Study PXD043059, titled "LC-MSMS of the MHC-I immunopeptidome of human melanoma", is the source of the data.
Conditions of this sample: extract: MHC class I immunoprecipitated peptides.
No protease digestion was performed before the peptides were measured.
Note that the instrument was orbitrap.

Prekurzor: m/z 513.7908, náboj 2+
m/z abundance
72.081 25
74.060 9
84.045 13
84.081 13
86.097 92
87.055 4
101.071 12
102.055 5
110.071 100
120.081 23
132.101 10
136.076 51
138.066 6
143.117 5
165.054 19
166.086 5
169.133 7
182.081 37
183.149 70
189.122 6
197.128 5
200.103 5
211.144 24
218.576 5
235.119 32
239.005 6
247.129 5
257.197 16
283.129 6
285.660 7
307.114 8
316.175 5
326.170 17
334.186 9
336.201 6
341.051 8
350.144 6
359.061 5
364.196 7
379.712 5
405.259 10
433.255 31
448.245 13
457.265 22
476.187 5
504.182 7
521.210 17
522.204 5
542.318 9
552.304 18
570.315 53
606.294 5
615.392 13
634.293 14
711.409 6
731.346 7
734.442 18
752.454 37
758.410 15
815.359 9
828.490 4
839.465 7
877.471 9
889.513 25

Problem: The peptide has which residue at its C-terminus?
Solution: Leucine or isoleucine (L/I)

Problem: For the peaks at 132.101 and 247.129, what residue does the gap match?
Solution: The difference is 115.028, which corresponds to aspartate (D), residue mass 115.027.

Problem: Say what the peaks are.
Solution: 132.101 -> y1; 247.129 -> y2; 457.265 -> y4; 889.513 -> y8; 235.119 -> b2; 334.186 -> b3; 433.255 -> b4; 570.315 -> b5; 285.660 -> b5^2+; 448.245 -> b8^2+; 316.175 -> b3-H2O; 552.304 -> b5-H2O; 877.471 -> b8-H2O; 405.259 -> a4; 542.318 -> a5; 169.133 -> int. PV-CO; 183.149 -> int. PL-CO; 197.128 -> int. PV; 211.144 -> int. PL; 326.170 -> int. PLD; 336.201 -> int. VVH; 72.081 -> immonium V; 86.097 -> immonium L/I; 110.071 -> immonium H

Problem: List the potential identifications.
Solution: HPVVHPLDL
Conf.: 0.99
Lower-ranked matches: none close